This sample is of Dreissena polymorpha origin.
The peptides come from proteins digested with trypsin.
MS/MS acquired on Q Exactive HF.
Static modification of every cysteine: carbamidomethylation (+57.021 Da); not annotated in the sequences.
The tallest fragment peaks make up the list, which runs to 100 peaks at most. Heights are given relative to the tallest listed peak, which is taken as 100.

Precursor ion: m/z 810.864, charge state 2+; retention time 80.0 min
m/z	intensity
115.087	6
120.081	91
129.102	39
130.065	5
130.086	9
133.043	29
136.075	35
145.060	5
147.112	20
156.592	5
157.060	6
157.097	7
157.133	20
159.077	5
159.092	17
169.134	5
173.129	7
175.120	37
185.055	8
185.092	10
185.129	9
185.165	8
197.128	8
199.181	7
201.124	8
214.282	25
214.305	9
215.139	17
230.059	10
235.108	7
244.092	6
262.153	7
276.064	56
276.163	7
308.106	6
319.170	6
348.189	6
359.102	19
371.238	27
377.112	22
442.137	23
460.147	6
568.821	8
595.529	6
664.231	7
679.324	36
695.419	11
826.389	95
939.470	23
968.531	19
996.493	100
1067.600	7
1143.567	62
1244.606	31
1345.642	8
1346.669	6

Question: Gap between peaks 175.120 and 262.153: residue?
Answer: With a residue mass of 87.032, serine (S) matches the gap of 87.033.

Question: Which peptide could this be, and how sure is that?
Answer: {"CDTTFGIFSCLGSR": "99%"}

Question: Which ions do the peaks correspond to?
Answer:
| m/z | ion |
|---|---|
| 175.120 | y1 +R |
| 262.153 | y2 +S |
| 319.170 | y3 +G |
| 679.324 | y6 +SCL |
| 826.389 | y7 +F |
| 939.470 | y8 +I |
| 996.493 | y9 +G |
| 1143.567 | y10 +F |
| 1244.606 | y11 +T |
| 1345.642 | y12 +T |
| 276.064 | b2 +CD |
| 377.112 | b3 +T |
| 359.102 | b3-H2O |
| 460.147 | b4-H2O |
| 664.231 | b6-H2O |
| 133.043 | a1 |
| 145.060 | internal-GS |
| 235.108 | internal-FS |
| 348.189 | internal-IFS |
| 120.081 | immonium F |